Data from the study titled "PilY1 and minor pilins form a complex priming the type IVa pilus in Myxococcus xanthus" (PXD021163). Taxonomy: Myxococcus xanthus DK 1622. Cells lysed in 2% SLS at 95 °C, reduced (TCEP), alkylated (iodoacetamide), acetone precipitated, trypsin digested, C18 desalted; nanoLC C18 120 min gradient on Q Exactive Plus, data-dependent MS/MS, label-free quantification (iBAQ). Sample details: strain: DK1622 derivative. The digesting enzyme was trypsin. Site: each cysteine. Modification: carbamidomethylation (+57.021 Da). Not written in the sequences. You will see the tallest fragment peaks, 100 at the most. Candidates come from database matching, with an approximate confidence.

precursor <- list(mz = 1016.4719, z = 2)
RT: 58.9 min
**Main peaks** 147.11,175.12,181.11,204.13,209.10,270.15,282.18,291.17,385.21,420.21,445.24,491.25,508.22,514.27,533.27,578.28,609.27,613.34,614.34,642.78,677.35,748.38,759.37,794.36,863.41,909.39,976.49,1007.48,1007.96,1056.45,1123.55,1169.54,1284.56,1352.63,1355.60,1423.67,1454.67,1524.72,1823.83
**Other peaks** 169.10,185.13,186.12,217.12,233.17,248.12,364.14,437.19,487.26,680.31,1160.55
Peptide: HAGGNATANDFLDAVSAESGK
Probability: 99%
Chemical formula: C84H130N26O33 | Intensity explained: 68% | Bonds covered: 17 of 20 | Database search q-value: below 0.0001 | Protein match: Aminopeptidase (MXAN_7158, Q1CWF2) | Residues: 457-477 | Protein's organism: Myxococcus xanthus | Measured neutral mass: 2030.929 Da
Assignments:
mz,ion
147.11,y1
181.11,a2
186.12,y2-H2O
204.13,y2
209.10,b2
248.12,b3-H2O
291.17,y3
420.21,y4
437.19,b5
491.25,y5
508.22,b6
578.28,y6
609.27,b7
642.78,b13 2+
677.35,y7
680.31,b8
748.38,y8
794.36,b9
863.41,y9
909.39,b10
976.49,y10
1007.48,parent-H2O 2+
1007.96,parent-NH3 2+
1056.45,b11
1123.55,y11
1169.54,b12
1284.56,b13
1352.63,y13
1355.60,b14
1423.67,y14
1454.67,b15
1524.72,y15
1823.83,y19